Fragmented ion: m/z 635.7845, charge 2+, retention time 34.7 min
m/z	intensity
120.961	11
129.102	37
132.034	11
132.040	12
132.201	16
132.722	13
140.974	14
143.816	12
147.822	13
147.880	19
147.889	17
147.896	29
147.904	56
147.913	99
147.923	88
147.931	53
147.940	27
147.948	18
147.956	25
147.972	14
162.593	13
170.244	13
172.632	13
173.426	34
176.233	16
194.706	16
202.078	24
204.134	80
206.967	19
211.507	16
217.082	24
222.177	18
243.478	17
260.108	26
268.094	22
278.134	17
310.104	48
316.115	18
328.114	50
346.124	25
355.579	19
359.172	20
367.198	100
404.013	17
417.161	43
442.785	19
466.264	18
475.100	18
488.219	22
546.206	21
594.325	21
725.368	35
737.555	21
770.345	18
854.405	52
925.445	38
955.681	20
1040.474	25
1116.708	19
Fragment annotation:
204.134 → y2
367.198 → y3
466.264 → y4
594.325 → y5
725.368 → y6
854.405 → y7
925.445 → y8
1040.474 → y9
346.124 → b3
417.161 → b4
546.206 → b5
129.102 → y1-H2O
328.114 → b3-H2O
316.115 → DAE internal
359.172 → MQV internal
488.219 → EMQV internal
Match: (+42.01)-STDAEMQVYGK (confident)
Formula: C53H83N13O21S
Intensity explained: 37%
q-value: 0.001
Measured neutral mass: 1269.554 Da

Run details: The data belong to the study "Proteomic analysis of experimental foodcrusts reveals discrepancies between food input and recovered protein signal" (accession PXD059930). Salmon, beef fat and beetroot were mixed in 20% steps (21 mixtures), cooked repeatedly in ceramic vessels and the charred foodcrust was sampled after the 1st, 5th and 9th cooking and after 52 days of burial. Proteomics tested how well the recovered proteins reflect the food input. This deposit holds a few food reference runs and a foodcrust run. Cleavage enzyme: trypsin. Mass spectrometer: Orbitrap Fusion. Fragmentation method: HCD.